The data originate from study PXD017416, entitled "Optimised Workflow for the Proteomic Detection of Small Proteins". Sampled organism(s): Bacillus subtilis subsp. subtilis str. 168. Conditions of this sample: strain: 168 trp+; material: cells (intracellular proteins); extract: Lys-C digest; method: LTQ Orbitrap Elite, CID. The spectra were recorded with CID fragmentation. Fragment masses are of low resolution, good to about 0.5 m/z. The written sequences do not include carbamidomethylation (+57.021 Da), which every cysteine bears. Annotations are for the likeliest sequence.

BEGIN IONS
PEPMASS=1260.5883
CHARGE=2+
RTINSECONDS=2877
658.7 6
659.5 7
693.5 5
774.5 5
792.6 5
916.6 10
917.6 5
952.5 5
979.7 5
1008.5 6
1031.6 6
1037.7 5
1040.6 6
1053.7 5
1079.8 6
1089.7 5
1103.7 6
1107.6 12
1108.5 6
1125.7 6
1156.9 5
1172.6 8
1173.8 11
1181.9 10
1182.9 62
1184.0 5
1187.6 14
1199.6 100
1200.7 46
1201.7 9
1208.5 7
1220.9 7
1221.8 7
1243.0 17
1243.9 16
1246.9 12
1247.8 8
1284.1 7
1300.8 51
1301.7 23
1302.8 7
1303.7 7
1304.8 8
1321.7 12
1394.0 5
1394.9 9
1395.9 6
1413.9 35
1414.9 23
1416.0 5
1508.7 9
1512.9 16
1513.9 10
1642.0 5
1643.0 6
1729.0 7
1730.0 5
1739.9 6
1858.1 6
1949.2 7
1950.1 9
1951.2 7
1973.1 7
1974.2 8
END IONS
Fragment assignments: b7-H2O 774.5, b7 792.6, y7 916.6, y7 isotope 917.6, b9 1008.5, y8 1031.6, b10-H2O 1089.7, b10 1107.6, b10 isotope 1108.5, y20-H2O(2+) 1173.8, y20(2+) 1182.9, b21(2+) 1187.6, y10 1199.6, y10 isotope 1200.7, y11 1300.8, y11 isotope 1301.7, b12 1321.7, y12 1413.9, y12 isotope 1414.9, y13 1512.9, y13 isotope 1513.9, y14 1642.0, y14 isotope 1643.0, y15 1729.0, y15 isotope 1730.0, y16 1858.1, y17 1973.1, y17 isotope 1974.2
Peptide call: GVDYIDESEVLTPADEEFHLNK
Confidence: almost certain, 99%
PTMs: none
Formula: C111H166N26O41
Monoisotopic mass: 2519.1704 Da
Mass error: -3.3 ppm
Explained intensity: 66%
Cleavages seen: 12 of 21
Taxon: Bacillus subtilis